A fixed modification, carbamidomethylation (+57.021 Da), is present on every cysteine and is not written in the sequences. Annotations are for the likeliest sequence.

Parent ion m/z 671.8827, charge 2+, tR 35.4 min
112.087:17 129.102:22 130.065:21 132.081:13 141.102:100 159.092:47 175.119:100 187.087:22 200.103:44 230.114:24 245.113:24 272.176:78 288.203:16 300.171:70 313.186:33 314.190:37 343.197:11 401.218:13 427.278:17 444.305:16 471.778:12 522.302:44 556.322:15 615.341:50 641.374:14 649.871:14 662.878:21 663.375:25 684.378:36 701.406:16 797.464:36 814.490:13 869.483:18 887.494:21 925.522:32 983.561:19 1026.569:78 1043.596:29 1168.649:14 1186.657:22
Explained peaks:
175.119: y1
444.305: y3
701.406: y5
814.490: y6
471.778: y7^2
1043.596: y8
522.302: y8^2
615.341: y9^2
300.171: b2
401.218: b3
1168.649: b9
314.190: y2-17
427.278: y3-17
556.322: y4-17
684.378: y5-17
797.464: y6-17
925.522: y7-17
1026.569: y8-17
272.176: a2
662.878: precursor-18^2
663.375: precursor-17^2
230.114: int(TQ)
343.197: int(TQL)
112.087: immonium R-17
159.092: immonium W
Best hit: LWTQLQELRR 0.99
Modifications: none
Formula: C60H99N19O16
Calculated mass: 1341.7517 Da
Explained intensity: 68%
Backbone bonds with an ion: 7 of 9

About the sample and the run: Recorded for this sample: run type: standard. Dissociation method: HCD. No biological sample was used; the peptides were synthesised.